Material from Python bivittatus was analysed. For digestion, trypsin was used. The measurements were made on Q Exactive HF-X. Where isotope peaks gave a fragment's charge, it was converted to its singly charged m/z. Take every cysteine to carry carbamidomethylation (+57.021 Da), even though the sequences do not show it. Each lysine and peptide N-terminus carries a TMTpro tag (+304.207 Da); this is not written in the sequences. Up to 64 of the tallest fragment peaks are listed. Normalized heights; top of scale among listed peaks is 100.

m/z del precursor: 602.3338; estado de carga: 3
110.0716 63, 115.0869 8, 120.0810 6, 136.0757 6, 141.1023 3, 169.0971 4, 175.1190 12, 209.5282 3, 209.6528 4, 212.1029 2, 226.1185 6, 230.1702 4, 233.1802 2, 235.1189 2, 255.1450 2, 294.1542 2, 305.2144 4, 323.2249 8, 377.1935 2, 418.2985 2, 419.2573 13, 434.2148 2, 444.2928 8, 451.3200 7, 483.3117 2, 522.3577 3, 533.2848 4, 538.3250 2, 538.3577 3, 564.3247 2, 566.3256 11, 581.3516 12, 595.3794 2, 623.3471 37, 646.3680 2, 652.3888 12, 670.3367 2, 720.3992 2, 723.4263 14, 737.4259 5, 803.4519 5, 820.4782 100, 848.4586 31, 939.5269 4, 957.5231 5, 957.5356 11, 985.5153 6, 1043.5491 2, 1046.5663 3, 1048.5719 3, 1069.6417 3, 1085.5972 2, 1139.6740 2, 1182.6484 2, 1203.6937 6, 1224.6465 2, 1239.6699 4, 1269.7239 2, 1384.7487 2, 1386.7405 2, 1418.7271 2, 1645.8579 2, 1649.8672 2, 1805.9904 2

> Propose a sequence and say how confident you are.
NFGPQHPAAHGVLR (firm)

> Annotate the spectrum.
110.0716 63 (Imm-H), 115.0869 8 (unassigned), 120.0810 6 (Imm-F), 136.0757 6 (unassigned), 141.1023 3 (int. PA-CO), 169.0971 4 (int. PA), 175.1190 12 (y1), 209.5282 3 (unassigned), 209.6528 4 (unassigned), 212.1029 2 (unassigned), 226.1185 6 (int. PQ), 230.1702 4 (unassigned), 233.1802 2 (unassigned), 235.1189 2 (int. HP), 255.1450 2 (unassigned), 294.1542 2 (int. HGV), 305.2144 4 (intact tag), 323.2249 8 (unassigned), 377.1935 2 (int. HPAA), 418.2985 2 (unassigned), 419.2573 13 (b1), 434.2148 2 (int. QHPA), 444.2928 8 (y4), 451.3200 7 (unassigned), 483.3117 2 (unassigned), 522.3577 3 (unassigned), 533.2848 4 (int. PAAHGV), 538.3250 2 (a2), 538.3577 3 (unassigned), 564.3247 2 (y5-NH3), 566.3256 11 (b2), 581.3516 12 (y5), 595.3794 2 (unassigned), 623.3471 37 (b3), 646.3680 2 (unassigned), 652.3888 12 (y6), 670.3367 2 (unassigned), 720.3992 2 (b4), 723.4263 14 (y7), 737.4259 5 (unassigned), 803.4519 5 (y8-NH3), 820.4782 100 (y8), 848.4586 31 (b5), 939.5269 4 (unassigned), 957.5231 5 (a6), 957.5356 11 (y9), 985.5153 6 (b6), 1043.5491 2 (unassigned), 1046.5663 3 (unassigned), 1048.5719 3 (unassigned), 1069.6417 3 (unassigned), 1085.5972 2 (y10), 1139.6740 2 (unassigned), 1182.6484 2 (y11), 1203.6937 6 (unassigned), 1224.6465 2 (b9), 1239.6699 4 (y12), 1269.7239 2 (unassigned), 1384.7487 2 (unassigned), 1386.7405 2 (y13), 1418.7271 2 (b11), 1645.8579 2 (unassigned), 1649.8672 2 (unassigned), 1805.9904 2 (unassigned)